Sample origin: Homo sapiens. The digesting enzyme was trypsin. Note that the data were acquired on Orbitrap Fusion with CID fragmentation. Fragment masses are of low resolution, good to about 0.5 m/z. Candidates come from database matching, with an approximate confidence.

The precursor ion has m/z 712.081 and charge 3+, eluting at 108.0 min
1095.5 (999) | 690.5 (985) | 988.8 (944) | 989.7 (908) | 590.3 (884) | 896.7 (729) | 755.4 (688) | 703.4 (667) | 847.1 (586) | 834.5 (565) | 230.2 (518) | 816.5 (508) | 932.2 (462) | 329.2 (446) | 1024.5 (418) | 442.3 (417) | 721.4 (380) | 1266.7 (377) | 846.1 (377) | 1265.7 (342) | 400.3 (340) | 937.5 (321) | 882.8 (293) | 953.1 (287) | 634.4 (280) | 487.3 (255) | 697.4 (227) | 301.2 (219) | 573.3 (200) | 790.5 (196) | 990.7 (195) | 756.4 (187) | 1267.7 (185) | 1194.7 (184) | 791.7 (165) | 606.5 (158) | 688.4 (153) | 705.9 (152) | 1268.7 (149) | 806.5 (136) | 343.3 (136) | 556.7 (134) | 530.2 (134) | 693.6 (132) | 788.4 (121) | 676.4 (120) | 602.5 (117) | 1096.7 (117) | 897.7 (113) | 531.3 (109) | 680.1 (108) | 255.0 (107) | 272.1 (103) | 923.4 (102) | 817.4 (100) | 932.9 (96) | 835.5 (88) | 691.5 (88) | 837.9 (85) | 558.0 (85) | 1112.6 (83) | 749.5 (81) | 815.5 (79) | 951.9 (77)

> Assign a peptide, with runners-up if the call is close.
1. [+229.1629]-ITSAFSSVK[+229.1629]PSEAVPR (0.99)

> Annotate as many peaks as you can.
{"272.1": "y2", "442.3": "y4", "755.4": "y7", "1112.6": "y8", "556.7": "y8^2+", "606.5": "y9^2+", "693.6": "y11^2+", "846.1": "y14^2+", "896.7": "y15^2+", "343.3": "b1", "602.5": "b4", "749.5": "b5", "690.5": "b9^2+", "847.1": "b12^2+", "882.8": "b13^2+", "932.2": "b14^2+", "923.4": "b7 or b14-18^2+", "756.4": "y7 isotope"}

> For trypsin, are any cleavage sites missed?
Zero.